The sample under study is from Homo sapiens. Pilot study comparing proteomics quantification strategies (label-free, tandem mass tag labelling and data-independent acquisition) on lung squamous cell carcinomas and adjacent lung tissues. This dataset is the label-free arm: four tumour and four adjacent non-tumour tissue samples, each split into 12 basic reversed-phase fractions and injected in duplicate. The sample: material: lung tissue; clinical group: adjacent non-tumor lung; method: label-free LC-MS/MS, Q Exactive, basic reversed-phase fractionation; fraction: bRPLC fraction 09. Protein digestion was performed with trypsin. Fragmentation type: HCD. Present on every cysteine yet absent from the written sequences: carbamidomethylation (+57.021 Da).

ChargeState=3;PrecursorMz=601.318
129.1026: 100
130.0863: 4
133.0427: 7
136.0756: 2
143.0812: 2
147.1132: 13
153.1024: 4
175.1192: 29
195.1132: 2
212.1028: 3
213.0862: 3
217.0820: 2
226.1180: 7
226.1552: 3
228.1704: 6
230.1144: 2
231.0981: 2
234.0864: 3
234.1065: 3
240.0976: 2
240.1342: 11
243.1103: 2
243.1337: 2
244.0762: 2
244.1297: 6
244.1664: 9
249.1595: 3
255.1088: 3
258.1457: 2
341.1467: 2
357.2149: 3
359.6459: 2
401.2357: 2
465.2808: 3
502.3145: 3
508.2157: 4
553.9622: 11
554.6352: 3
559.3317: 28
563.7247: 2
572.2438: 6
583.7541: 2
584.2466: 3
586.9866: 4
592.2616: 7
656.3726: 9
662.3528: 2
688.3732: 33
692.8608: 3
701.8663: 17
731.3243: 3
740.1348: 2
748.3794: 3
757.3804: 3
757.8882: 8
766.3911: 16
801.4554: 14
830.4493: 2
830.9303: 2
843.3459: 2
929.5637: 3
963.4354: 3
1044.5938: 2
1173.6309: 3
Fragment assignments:
y1: 175.1192
y5: 502.3145
y6: 559.3317
y7: 688.3732
y8: 801.4554
y8++: 401.2357
y9: 929.5637
y9++: 465.2808
y10: 1044.5938
y11: 1173.6309
y13++: 701.8663
y14++: 766.3911
y15++: 830.4493
y15+++: 553.9622
b1: 143.0812
y13-H2O++: 692.8608
y14-H2O++: 757.3804
y14-NH3++: 757.8882
internal DKL: 357.2149
Top hit: (+43.01)-VKETQEDKLEGGAAKR
Confidence: 0.99
Molecular formula: C74H128N24O28; Calculated mass: 1800.9330 Da; Matched intensity: 41%; Cleavages seen: 11 of 15; Protein: Band 4.1-like protein 2 (EPB41L2, O43491); Location: 177-192; Species: Homo sapiens